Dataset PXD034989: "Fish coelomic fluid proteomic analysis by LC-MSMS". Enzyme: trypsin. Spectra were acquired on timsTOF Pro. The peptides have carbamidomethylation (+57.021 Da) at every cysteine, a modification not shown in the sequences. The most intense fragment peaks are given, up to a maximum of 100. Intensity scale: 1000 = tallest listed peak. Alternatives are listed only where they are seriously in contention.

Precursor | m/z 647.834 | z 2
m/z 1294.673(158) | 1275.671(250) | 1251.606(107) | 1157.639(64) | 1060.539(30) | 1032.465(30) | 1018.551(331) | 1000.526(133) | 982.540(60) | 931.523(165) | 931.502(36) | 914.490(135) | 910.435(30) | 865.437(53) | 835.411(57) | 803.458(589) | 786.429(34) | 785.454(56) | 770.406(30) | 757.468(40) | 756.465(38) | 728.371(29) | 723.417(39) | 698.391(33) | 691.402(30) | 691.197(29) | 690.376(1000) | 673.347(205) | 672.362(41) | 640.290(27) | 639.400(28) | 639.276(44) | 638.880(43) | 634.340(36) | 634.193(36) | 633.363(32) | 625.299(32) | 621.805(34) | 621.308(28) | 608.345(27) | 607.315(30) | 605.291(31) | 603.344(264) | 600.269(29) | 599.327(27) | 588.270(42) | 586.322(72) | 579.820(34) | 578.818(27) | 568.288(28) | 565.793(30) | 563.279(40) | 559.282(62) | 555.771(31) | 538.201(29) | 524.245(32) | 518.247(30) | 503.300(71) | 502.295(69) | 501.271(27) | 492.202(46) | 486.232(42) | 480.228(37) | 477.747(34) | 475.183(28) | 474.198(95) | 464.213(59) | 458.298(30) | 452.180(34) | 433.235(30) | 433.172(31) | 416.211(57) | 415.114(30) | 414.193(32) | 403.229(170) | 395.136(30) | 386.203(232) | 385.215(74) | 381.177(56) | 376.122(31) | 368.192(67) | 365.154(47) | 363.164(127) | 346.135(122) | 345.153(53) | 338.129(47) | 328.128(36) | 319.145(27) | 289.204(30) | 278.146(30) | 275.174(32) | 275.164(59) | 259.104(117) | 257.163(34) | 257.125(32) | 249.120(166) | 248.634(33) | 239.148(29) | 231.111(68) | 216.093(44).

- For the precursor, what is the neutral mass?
  1293.653 Da [(m/z − 1.00728) × 2].

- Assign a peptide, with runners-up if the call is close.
  EFSQLSTVQQK (confidence 99%)

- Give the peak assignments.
  275.174 (y2), 403.229 (y3), 502.295 (y4), 603.344 (y5), 690.376 (y6), 803.458 (y7), 931.523 (y8), 1018.551 (y9), 492.202 (b4), 605.291 (b5), 385.215 (y3-18), 386.203 (y3-17), 586.322 (y5-17), 672.362 (y6-18), 673.347 (y6-17), 785.454 (y7-18), 786.429 (y7-17), 914.490 (y8-17), 501.271 (y9-17^2), 259.104 (b2-18), 346.135 (b3-18), 474.198 (b4-18), 475.183 (b4-17), 588.270 (b5-17), 249.120 (a2), 464.213 (a4), 257.125 (internal QQ), 345.153 (internal FSQ-18), 363.164 (internal FSQ), 416.211 (internal SQLS)

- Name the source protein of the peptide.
  VWFA domain-containing protein (A0A8K9UYN5, Oncorhynchus mykiss), residues 442 to 452 (other genes whose proteins hold it: 8).

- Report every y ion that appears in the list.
  y2, y3, y4, y5, y6, y7, y8 and y9.